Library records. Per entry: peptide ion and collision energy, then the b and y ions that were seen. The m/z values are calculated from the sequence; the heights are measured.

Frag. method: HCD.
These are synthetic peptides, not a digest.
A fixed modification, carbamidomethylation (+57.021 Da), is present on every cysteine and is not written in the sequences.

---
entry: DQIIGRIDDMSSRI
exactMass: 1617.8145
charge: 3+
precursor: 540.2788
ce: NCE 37
ions:
  132.102: 7  # y1
  244.093: 52  # b2
  357.177: 5  # b3
  375.235: 2  # y3
  462.267: 8  # y4
  546.777: 2  # y9^2
  575.288: 68  # y10^2
  593.308: 16  # y5
  631.830: 100  # y11^2
  688.372: 54  # y12^2
  708.334: 9  # y6
  823.361: 5  # y7
  936.445: 4  # y8

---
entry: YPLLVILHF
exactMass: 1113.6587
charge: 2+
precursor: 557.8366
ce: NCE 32
ions:
  166.086: 9  # y1
  261.123: 42  # b2
  303.145: 100  # y2
  374.207: 20  # b3
  416.229: 30  # y3
  475.297: 5  # b8^2
  476.305: 75  # y8^2
  487.292: 12  # b4
  529.313: 28  # y4
  586.360: 9  # b5
  628.382: 53  # y5
  699.444: 11  # b6
  741.466: 90  # y6
  812.528: 5  # b7
  854.550: 61  # y7
  951.603: 22  # y8

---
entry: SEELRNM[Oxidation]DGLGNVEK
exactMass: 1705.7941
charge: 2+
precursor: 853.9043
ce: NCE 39
ions:
  147.113: 100  # y1
  217.082: 72  # b2
  276.155: 64  # y2
  346.124: 46  # b3
  375.224: 37  # y3
  489.267: 15  # y4
  546.288: 22  # y5
  615.310: 28  # b5
  716.394: 24  # y7
  729.353: 19  # b6
  991.415: 28  # b8
  1161.521: 20  # b10
  1218.542: 22  # b11
  1332.585: 13  # b12

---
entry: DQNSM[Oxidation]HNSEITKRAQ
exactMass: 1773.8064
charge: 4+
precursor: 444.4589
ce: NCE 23
ions:
  147.076: 2  # y1
  244.093: 15  # b2
  251.658: 1  # y4^2
  302.182: 2  # y5^2
  311.510: 1  # y8^3
  358.136: 1  # b3
  358.724: 4  # y6^2
  365.135: 1  # b6^2
  374.215: 1  # y3
  395.211: 2  # y10^3
  423.246: 1  # y7^2
  466.762: 3  # y8^2
  473.233: 23  # y12^3
  502.310: 1  # y4
  511.248: 100  # y13^3
  523.783: 4  # y9^2
  530.193: 1  # b9^2
  553.934: 3  # y14^3
  592.313: 4  # y10^2
  603.357: 2  # y5
  665.830: 1  # y11^2
  709.346: 1  # y12^2
  716.441: 1  # y6

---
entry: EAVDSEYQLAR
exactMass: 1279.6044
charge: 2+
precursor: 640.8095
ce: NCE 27
ions:
  175.119: 20  # y1
  201.087: 95  # b2
  246.156: 35  # y2
  300.155: 13  # b3
  325.685: 2  # y5^2
  359.240: 35  # y3
  390.206: 1  # y6^2
  415.182: 7  # b4
  433.722: 4  # y7^2
  487.299: 39  # y4
  491.235: 3  # y8^2
  502.214: 3  # b5
  540.770: 7  # y9^2
  576.288: 1  # y10^2
  631.257: 2  # b6
  650.362: 66  # y5
  779.405: 29  # y6
  794.320: 1  # b7
  866.437: 59  # y7
  922.379: 1  # b8
  981.464: 100  # y8
  1035.463: 1  # b9
  1080.532: 29  # y9
  1106.500: 1  # b10
  1151.569: 2  # y10

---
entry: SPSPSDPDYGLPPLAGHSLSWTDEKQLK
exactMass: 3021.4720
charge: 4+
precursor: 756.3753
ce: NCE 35
ions:
  147.113: 36  # y1
  185.092: 56  # b2
  254.145: 6  # y6^3
  260.197: 35  # y2
  272.124: 22  # b3
  369.177: 12  # b4
  380.714: 5  # y6^2
  388.255: 36  # y3
  431.237: 15  # y7^2
  456.209: 8  # b5
  491.256: 5  # y12^3
  516.350: 40  # y4
  524.277: 10  # y8^2
  567.793: 6  # y9^2
  571.236: 74  # b6
  603.988: 13  # y16^3
  636.339: 38  # y17^3
  645.393: 41  # y5
  668.289: 6  # b7
  736.381: 12  # y12^2
  760.420: 40  # y6
  764.891: 10  # y13^2
  783.316: 99  # b8
  800.410: 17  # y14^2
  856.952: 13  # y15^2
  861.468: 67  # y7
  905.478: 63  # y16^2
  954.005: 100  # y17^2
  988.473: 9  # b20^2
  1003.400: 82  # b10
  1047.547: 31  # y8
  1116.484: 30  # b11
  1134.579: 48  # y9
  1247.663: 16  # y10
  1334.695: 18  # y11
  1471.754: 6  # y12
  1528.775: 6  # y13

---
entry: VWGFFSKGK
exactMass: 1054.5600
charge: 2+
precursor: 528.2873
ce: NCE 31
ions:
  147.113: 1  # y1
  204.134: 4  # y2
  286.155: 21  # b2
  332.229: 6  # y3
  343.176: 5  # b3
  357.203: 1  # y6^2
  385.713: 1  # y7^2
  419.261: 8  # y4
  478.753: 17  # y8^2
  490.245: 1  # b4
  566.330: 14  # y5
  637.313: 1  # b5
  713.398: 9  # y6
  770.420: 100  # y7
  909.462: 1  # b8
  956.499: 18  # y8

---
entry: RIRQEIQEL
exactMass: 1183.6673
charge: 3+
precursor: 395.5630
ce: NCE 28
ions:
  132.102: 29  # y1
  213.650: 1  # b3^2
  261.145: 1  # y2
  277.680: 2  # b4^2
  342.201: 66  # b5^2
  398.743: 61  # b6^2
  426.294: 1  # b3
  462.772: 100  # b7^2
  527.294: 91  # b8^2
  796.479: 2  # b6
  924.537: 1  # b7

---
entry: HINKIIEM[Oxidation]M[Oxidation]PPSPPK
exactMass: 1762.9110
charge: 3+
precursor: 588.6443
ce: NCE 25
ions:
  147.113: 37  # y1
  171.113: 18  # y3^2
  244.166: 41  # y2
  251.150: 79  # b2
  341.218: 100  # y3
  360.232: 13  # b6^2
  424.753: 13  # b7^2
  428.250: 10  # y4
  525.303: 13  # y5
  571.788: 18  # b9^2
  622.356: 73  # y6
  712.357: 48  # b12^2
  719.456: 15  # b6
  757.391: 67  # y13^2
  769.391: 21  # y7
  813.933: 47  # y14^2
  916.427: 12  # y8
  1045.469: 12  # y9

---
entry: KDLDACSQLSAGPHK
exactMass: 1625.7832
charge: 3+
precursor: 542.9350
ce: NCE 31
ions:
  147.113: 13  # y1
  244.129: 4  # b2
  272.142: 2  # b5^2
  284.172: 4  # y2
  298.661: 10  # y6^2
  352.158: 7  # b6^2
  355.203: 9  # y7^2
  357.213: 4  # b3
  381.224: 8  # y3
  395.674: 6  # b7^2
  438.246: 17  # y4
  459.703: 5  # b8^2
  462.749: 5  # y9^2
  472.240: 11  # b4
  509.283: 31  # y5
  516.245: 6  # b9^2
  543.277: 92  # b5
  559.761: 3  # b10^2
  578.282: 8  # y11^2
  596.315: 100  # y6
  692.338: 5  # y13^2
  703.308: 21  # b6
  709.399: 48  # y7
  740.846: 6  # b14^2
  749.851: 9  # y14^2
  790.340: 15  # b7
  837.458: 4  # y8
  918.399: 29  # b8
  924.490: 10  # y9
  1031.483: 5  # b9